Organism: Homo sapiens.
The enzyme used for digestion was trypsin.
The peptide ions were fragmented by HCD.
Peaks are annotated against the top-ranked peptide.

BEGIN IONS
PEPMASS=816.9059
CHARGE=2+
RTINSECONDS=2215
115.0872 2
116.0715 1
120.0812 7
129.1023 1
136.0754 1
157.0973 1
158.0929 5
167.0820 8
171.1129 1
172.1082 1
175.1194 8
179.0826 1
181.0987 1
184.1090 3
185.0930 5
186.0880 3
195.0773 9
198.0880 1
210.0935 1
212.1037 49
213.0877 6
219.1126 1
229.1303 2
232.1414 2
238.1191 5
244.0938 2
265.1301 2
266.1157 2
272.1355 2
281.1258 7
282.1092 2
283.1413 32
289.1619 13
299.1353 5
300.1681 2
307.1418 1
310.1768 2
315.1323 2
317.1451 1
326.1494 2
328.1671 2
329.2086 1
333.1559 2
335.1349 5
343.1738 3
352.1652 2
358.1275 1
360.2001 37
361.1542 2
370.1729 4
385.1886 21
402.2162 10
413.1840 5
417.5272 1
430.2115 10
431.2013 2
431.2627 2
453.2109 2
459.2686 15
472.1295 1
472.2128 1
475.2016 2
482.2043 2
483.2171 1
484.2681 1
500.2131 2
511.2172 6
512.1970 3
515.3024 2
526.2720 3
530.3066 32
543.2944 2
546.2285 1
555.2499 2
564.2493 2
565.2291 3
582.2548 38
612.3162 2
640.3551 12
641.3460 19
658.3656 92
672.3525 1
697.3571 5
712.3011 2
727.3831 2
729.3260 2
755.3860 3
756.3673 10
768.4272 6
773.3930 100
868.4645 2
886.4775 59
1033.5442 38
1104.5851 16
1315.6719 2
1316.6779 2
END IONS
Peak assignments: 773.3930 y8, 658.3656 y7, 886.4775 y9, 212.1037 internal PN, 582.2548 b6-H2O, 1033.5442 y10, 360.2001 y4, 530.3066 y6, 283.1413 internal PNA, 1104.5851 y11, 459.2686 y5, 289.1619 y3, 430.2115 internal PNAF, 756.3673 y8-NH3, 167.0820 internal SP-H2O, 175.1194 y1, 281.1258 internal SPN-H2O, 120.0812 immonium F, 213.0877 b2-H2O, 511.2172 b5-H2O, 158.0929 y1-NH3, 185.0930 internal SP, 299.1353 internal SPN, 370.1729 internal SPNA, 184.1090 internal PN-CO, 343.1738 y4-NH3, 186.0880 internal NA, 512.1970 b5-NH3, 543.2944 internal PNAFL, 333.1559 internal NAF, 315.1323 internal N(+0.98)QA, 232.1414 y2, 272.1355 y3-NH3, 1316.6779 y13 isotope, 1315.6719 y13, 729.3260 b7-H2O, 244.0938 internal N(+0.98)Q, 219.1126 internal AF, 157.0973 internal SP-CO, 171.1129 internal AV
Potential peptides:
1) ETSPNAFLN(+0.98)QAVAGGR [99%]
Mods: deamidation on N9
Theoretical neutral mass: 1631.7903 Da
Precursor mass error: +4.2 ppm
Matched intensity: 78%
Bonds covered: 12 of 15
Protein match: Phospholipase B1, membrane-associated (PLB1, Q6P1J6)
Position in protein: 461-476
Precursor neutral mass: 1631.797 Da